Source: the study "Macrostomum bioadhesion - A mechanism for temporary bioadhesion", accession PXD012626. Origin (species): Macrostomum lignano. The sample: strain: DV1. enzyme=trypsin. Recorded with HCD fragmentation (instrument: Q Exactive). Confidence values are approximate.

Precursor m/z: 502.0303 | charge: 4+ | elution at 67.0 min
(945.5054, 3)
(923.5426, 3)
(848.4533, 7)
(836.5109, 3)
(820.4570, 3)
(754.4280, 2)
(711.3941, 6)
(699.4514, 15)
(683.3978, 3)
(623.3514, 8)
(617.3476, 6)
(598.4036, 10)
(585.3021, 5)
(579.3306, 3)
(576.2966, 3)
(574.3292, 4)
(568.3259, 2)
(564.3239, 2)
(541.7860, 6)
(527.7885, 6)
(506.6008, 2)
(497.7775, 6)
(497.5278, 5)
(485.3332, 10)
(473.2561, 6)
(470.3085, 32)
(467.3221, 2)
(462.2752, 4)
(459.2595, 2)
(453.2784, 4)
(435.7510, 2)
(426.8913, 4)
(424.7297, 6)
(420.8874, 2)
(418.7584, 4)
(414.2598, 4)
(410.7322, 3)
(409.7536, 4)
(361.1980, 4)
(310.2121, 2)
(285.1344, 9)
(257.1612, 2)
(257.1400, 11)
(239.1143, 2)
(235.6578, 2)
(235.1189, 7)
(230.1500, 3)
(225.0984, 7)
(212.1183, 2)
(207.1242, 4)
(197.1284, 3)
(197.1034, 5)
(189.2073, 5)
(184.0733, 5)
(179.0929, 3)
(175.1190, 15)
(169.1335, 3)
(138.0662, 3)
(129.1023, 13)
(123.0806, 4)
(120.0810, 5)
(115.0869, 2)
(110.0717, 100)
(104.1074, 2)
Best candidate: HFGRPPGVPHSHTKPVVR
Conf.: 0.99
Chemical formula: C91H141N31O21
Calculated mass: 2004.0918 Da
Error: +0.1 ppm
Bond coverage: 11 of 17
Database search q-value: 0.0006
Observed mass: 2004.092 Da
Order not shown by the fragments: G3-R4, P5-V8, P15-V17
Assigned peaks: Imm-H 110.07, y4 470.31, y6 699.45, y1 175.12, a2 257.14, y5 598.40, b2 285.13, y17(3+) 623.35, internal PH 235.12, b8 848.45, internal HS 225.10, b8(2+) 424.73, p-NH3(4+) 497.78, b9(2+) 473.26, b10(2+) 541.79, internal HS-CO 197.10, p-H2O(4+) 497.53, Imm-F 120.08, b11(2+) 585.30, internal PH-CO 207.12, internal FGR 361.20, y7(2+) 418.76, y7-H2O(2+) 409.75, y16(3+) 574.33, y8(2+) 462.28, y4-NH3 453.28, a8 820.46, b11-H2O(2+) 576.30, internal VP 197.13, y7 836.51, internal VP-CO 169.13, y8 923.54, y10(2+) 579.33, b9 945.51, internal TK 230.15, y4(2+) 235.66, y14(2+) 754.43, y2-NH3 257.16, internal HT 239.11